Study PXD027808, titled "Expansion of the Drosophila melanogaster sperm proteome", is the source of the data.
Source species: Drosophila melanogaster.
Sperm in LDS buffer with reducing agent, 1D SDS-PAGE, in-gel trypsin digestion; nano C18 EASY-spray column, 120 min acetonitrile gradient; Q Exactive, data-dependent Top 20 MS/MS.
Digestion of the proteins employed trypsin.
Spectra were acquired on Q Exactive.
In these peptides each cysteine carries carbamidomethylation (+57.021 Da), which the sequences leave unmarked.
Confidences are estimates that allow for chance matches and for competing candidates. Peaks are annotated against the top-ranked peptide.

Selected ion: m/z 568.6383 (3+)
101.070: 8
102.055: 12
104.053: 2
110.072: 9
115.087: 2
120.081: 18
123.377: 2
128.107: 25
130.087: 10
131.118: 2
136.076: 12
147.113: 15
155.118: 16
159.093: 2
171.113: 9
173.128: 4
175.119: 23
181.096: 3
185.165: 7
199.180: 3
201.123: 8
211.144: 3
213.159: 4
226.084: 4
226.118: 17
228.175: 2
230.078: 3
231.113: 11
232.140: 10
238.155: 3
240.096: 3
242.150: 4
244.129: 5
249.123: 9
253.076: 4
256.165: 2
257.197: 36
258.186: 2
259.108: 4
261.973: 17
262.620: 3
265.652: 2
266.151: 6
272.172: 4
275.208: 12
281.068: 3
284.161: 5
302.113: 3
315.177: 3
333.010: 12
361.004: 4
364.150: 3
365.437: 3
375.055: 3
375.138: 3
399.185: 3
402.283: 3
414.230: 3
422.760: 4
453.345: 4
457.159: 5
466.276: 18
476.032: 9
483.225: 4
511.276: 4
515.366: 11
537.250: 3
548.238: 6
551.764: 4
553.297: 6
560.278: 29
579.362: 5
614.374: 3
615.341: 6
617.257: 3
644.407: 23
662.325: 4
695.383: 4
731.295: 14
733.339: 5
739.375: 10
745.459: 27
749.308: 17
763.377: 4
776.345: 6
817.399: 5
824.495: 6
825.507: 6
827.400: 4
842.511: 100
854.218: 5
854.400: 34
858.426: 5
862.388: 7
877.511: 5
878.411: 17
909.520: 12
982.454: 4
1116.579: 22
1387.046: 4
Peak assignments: y1 at 175.119, y3 at 402.283, y4 at 515.366, y4++ at 258.186, y5 at 644.407, y6 at 745.459, y7 at 842.511, b6 at 749.308, b7 at 862.388, y7-H2O at 824.495, b2-H2O at 259.108, b5-H2O at 617.257, b6-H2O at 731.295, a1 at 102.055, a2 at 249.123, a3 at 364.150, imm. F at 120.081
First choice: EFDKDNIPTEIVKR
P(correct): 0.99
Modified residues: none
Calculated mass: 1702.8890 Da
Mass error: +2.4 ppm
Explained intensity: 32%
Protein match: Dynein heavy chain at 62B (Dhc62B, Q7KVA7)
Residues: 2690-2703
Taxon: Drosophila melanogaster
Precursor neutral mass: 1702.893 Da
Order not shown by the fragments: E1-N6, V12-K13